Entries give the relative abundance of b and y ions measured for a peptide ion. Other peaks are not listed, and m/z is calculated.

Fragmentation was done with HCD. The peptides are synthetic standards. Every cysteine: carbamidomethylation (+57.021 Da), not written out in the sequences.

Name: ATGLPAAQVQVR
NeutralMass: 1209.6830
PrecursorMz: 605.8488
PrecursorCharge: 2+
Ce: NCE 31
ms2:
- [173.092, 5, "b2+"]
- [175.119, 2, "y1+"]
- [230.114, 14, "b3+"]
- [343.198, 5, "b4+"]
- [402.246, 2, "y3+"]
- [434.754, 38, "y8++"]
- [501.314, 3, "y4+"]
- [629.373, 4, "y5+"]
- [700.410, 10, "y6+"]
- [771.447, 8, "y7+"]
- [868.500, 100, "y8+"]
- [1038.605, 4, "y10+"]

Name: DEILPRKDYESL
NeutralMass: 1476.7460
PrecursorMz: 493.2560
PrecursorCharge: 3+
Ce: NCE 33
ms2:
- [132.102, 68, "y1+"]
- [219.134, 50, "y2+"]
- [245.077, 100, "b2+"]
- [348.177, 1, "y3+"]
- [358.161, 23, "b3+"]
- [471.245, 3, "b4+"]
- [484.264, 6, "b8++"]
- [504.261, 67, "y8++"]
- [560.803, 74, "y9++"]
- [565.796, 2, "b9++"]
- [617.346, 88, "y10++"]
- [681.867, 7, "y11++"]
- [754.362, 2, "y6+"]
- [1007.516, 35, "y8+"]
- [1120.600, 2, "y9+"]

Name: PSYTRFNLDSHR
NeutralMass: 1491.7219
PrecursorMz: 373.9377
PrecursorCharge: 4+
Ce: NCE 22
ms2:
- [156.593, 22, "y2++"]
- [175.119, 14, "y1+"]
- [185.092, 11, "b2+"]
- [200.109, 100, "y3++"]
- [257.622, 3, "y4++"]
- [312.178, 19, "y2+"]
- [371.186, 3, "y6++"]
- [376.690, 6, "b6++"]
- [399.210, 47, "y3+"]
- [433.711, 53, "b7++"]
- [436.886, 22, "y10+++"]
- [465.897, 47, "y11+++"]
- [490.253, 14, "b8++"]
- [514.237, 33, "y4+"]
- [522.770, 6, "y8++"]
- [547.767, 50, "b9++"]
- [573.294, 86, "y9++"]
- [627.321, 6, "y5+"]
- [654.826, 11, "y10++"]
- [866.416, 3, "b7+"]

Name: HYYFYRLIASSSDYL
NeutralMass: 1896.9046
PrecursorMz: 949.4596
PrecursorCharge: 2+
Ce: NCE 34
ms2:
- [132.102, 5, "y1+"]
- [295.165, 19, "y2+"]
- [301.130, 100, "b2+"]
- [464.193, 11, "b3+"]
- [522.259, 9, "b7++"]
- [578.801, 12, "b8++"]
- [611.261, 5, "b4+"]
- [614.319, 7, "b9++"]
- [701.351, 4, "b11++"]
- [802.381, 37, "b13++"]
- [930.426, 8, "b6+"]
- [1043.510, 8, "b7+"]
- [1124.595, 5, "y10+"]
- [1156.594, 10, "b8+"]
- [1227.631, 8, "b9+"]
- [1287.658, 11, "y11+"]
- [1314.663, 5, "b10+"]
- [1434.726, 18, "y12+"]
- [1597.790, 63, "y13+"]
- [1603.754, 41, "b13+"]
- [1760.853, 28, "y14+"]

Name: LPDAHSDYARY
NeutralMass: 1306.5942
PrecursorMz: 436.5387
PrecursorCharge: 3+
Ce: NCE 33
ms2:
- [182.081, 27, "y1+"]
- [338.182, 5, "y2+"]
- [409.219, 19, "y3+"]
- [456.204, 48, "y7++"]
- [491.723, 20, "y8++"]
- [549.236, 37, "y9++"]
- [572.283, 46, "y4+"]
- [597.762, 44, "y10++"]
- [687.310, 32, "y5+"]
- [774.342, 100, "y6+"]
- [911.401, 23, "y7+"]
- [982.438, 14, "y8+"]
- [1097.465, 9, "y9+"]

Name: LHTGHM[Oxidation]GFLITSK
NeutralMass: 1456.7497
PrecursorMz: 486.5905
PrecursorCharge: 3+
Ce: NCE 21
ms2:
- [147.113, 3, "y1+"]
- [251.150, 37, "b2+"]
- [273.643, 6, "b5++"]
- [335.193, 6, "y3+"]
- [347.160, 17, "b6++"]
- [375.671, 6, "b7++"]
- [448.277, 6, "y4+"]
- [456.747, 17, "y8++"]
- [505.747, 6, "b9++"]
- [525.276, 9, "y9++"]
- [546.278, 9, "b5+"]
- [553.787, 9, "y10++"]
- [561.361, 9, "y5+"]
- [562.289, 3, "b10++"]
- [604.311, 100, "y11++"]
- [672.840, 11, "y12++"]
- [708.429, 3, "y6+"]
- [765.451, 14, "y7+"]
- [912.486, 3, "y8+"]

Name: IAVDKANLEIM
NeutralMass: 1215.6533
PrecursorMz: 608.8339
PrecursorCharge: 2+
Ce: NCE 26
ms2:
- [150.058, 22, "y1+"]
- [185.128, 23, "b2+"]
- [263.142, 36, "y2+"]
- [284.197, 3, "b3+"]
- [392.185, 3, "y3+"]
- [399.224, 2, "b4+"]
- [413.245, 3, "b8++"]
- [477.766, 41, "b9++"]
- [516.773, 1, "y9++"]
- [527.319, 2, "b5+"]
- [534.308, 9, "b10++"]
- [598.356, 2, "b6+"]
- [712.399, 5, "b7+"]
- [818.444, 2, "y7+"]
- [825.483, 11, "b8+"]
- [933.471, 10, "y8+"]
- [954.525, 100, "b9+"]
- [1032.539, 25, "y9+"]
- [1067.609, 19, "b10+"]
- [1103.577, 8, "y10+"]

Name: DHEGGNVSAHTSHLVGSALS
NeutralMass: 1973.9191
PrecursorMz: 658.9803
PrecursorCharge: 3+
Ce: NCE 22
ms2:
- [106.050, 16, "y1+"]
- [219.134, 40, "y2+"]
- [253.093, 28, "b2+"]
- [290.171, 5, "y3+"]
- [382.136, 12, "b3+"]
- [434.225, 7, "y5+"]
- [502.713, 2, "b10++"]
- [533.293, 7, "y6+"]
- [554.791, 2, "y11++"]
- [590.309, 2, "y12++"]
- [665.282, 19, "b13++"]
- [721.824, 28, "b14++"]
- [771.358, 40, "b15++"]
- [797.403, 12, "y17++"]
- [799.869, 9, "b16++"]
- [843.385, 21, "b17++"]
- [861.924, 26, "y18++"]
- [878.904, 100, "b18++"]
- [935.446, 23, "b19++"]

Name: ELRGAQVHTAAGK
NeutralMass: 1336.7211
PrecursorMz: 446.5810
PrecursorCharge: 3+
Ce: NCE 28
ms2:
- [147.113, 7, "y1+"]
- [204.134, 6, "y2+"]
- [275.171, 5, "y3+"]
- [292.661, 15, "y6++"]
- [328.180, 4, "b6++"]
- [342.195, 3, "y7++"]
- [346.208, 8, "y4+"]
- [377.714, 1, "b7++"]
- [446.243, 20, "b8++"]
- [447.256, 100, "y5+"]
- [470.254, 3, "y10++"]
- [496.767, 17, "b9++"]
- [527.294, 4, "b5+"]
- [532.286, 11, "b10++"]
- [548.305, 2, "y11++"]
- [567.804, 13, "b11++"]
- [584.315, 16, "y6+"]
- [596.315, 24, "b12++"]
- [655.352, 18, "b6+"]
- [683.383, 3, "y7+"]
- [754.421, 22, "b7+"]
- [891.480, 1, "b8+"]

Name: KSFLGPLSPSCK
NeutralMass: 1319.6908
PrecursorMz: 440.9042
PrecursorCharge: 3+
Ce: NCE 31
ms2:
- [147.113, 11, "y1+"]
- [216.134, 3, "b2+"]
- [238.647, 1, "b4++"]
- [246.118, 40, "y4++"]
- [267.158, 2, "b5++"]
- [289.634, 8, "y5++"]
- [307.143, 28, "y2+"]
- [315.684, 4, "b6++"]
- [363.203, 5, "b3+"]
- [394.175, 32, "y3+"]
- [394.702, 4, "y7++"]
- [415.742, 2, "b8++"]
- [423.213, 1, "y8++"]
- [476.287, 4, "b4+"]
- [491.228, 82, "y4+"]
- [533.308, 100, "b5+"]
- [578.260, 54, "y5+"]
- [630.361, 8, "b6+"]
- [691.344, 11, "y6+"]
- [743.445, 20, "b7+"]
- [788.397, 1, "y7+"]
- [830.477, 3, "b8+"]

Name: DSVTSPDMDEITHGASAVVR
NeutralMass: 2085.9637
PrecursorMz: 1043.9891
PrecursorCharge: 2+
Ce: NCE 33
ms2:
- [175.119, 22, "y1+"]
- [203.066, 13, "b2+"]
- [274.187, 6, "y2+"]
- [302.135, 19, "b3+"]
- [373.256, 7, "y3+"]
- [403.182, 16, "b4+"]
- [444.293, 8, "y4+"]
- [490.214, 3, "b5+"]
- [531.325, 17, "y5+"]
- [570.312, 2, "y11++"]
- [602.362, 11, "y6+"]
- [627.826, 7, "y12++"]
- [659.383, 66, "y7+"]
- [693.346, 18, "y13++"]
- [702.294, 2, "b7+"]
- [750.859, 3, "y14++"]
- [796.442, 55, "y8+"]
- [799.386, 100, "y15++"]
- [842.902, 47, "y16++"]
- [893.425, 34, "y17++"]
- [897.490, 76, "y9+"]
- [942.960, 6, "y18++"]
- [986.476, 7, "y19++"]
- [1010.574, 35, "y10+"]
- [1139.617, 30, "y11+"]
- [1254.644, 28, "y12+"]
- [1385.684, 13, "y13+"]
- [1500.711, 10, "y14+"]
- [1597.764, 53, "y15+"]
- [1684.796, 8, "y16+"]

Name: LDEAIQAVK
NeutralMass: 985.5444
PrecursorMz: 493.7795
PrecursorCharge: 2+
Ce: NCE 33
ms2:
- [147.113, 56, "y1+"]
- [229.118, 80, "b2+"]
- [246.181, 18, "y2+"]
- [317.218, 43, "y3+"]
- [358.161, 15, "b3+"]
- [429.198, 22, "b4+"]
- [445.277, 47, "y4+"]
- [558.361, 45, "y5+"]
- [629.398, 52, "y6+"]
- [758.441, 82, "y7+"]
- [873.468, 100, "y8+"]

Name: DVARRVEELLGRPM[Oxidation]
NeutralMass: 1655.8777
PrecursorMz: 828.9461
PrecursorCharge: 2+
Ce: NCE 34
ms2:
- [166.053, 12, "y1+"]
- [215.103, 5, "b2+"]
- [263.106, 30, "y2+"]
- [286.140, 2, "b3+"]
- [419.207, 3, "y3+"]
- [442.241, 16, "b4+"]
- [476.229, 5, "y4+"]
- [589.313, 3, "y5+"]
- [598.342, 6, "b5+"]
- [608.329, 8, "y10++"]
- [686.380, 4, "y11++"]
- [697.410, 6, "b6+"]
- [697.897, 55, "b12++"]
- [702.397, 13, "y6+"]
- [721.898, 5, "y12++"]
- [746.423, 16, "b13++"]
- [771.433, 100, "y13++"]
- [826.453, 15, "b7+"]
- [831.439, 13, "y7+"]
- [955.496, 7, "b8+"]
- [960.482, 3, "y8+"]
- [1059.550, 6, "y9+"]
- [1068.580, 3, "b9+"]
- [1181.664, 3, "b10+"]
- [1215.651, 4, "y10+"]

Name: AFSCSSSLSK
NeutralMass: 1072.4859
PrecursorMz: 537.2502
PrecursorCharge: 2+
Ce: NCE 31
ms2:
- [147.113, 23, "y1+"]
- [219.113, 26, "b2+"]
- [234.145, 9, "y2+"]
- [306.145, 6, "b3+"]
- [347.229, 3, "y3+"]
- [384.681, 5, "y7++"]
- [428.197, 6, "y8++"]
- [434.261, 7, "y4+"]
- [501.732, 6, "y9++"]
- [521.293, 9, "y5+"]
- [608.325, 30, "y6+"]
- [768.356, 24, "y7+"]
- [855.388, 100, "y8+"]
- [1002.456, 3, "y9+"]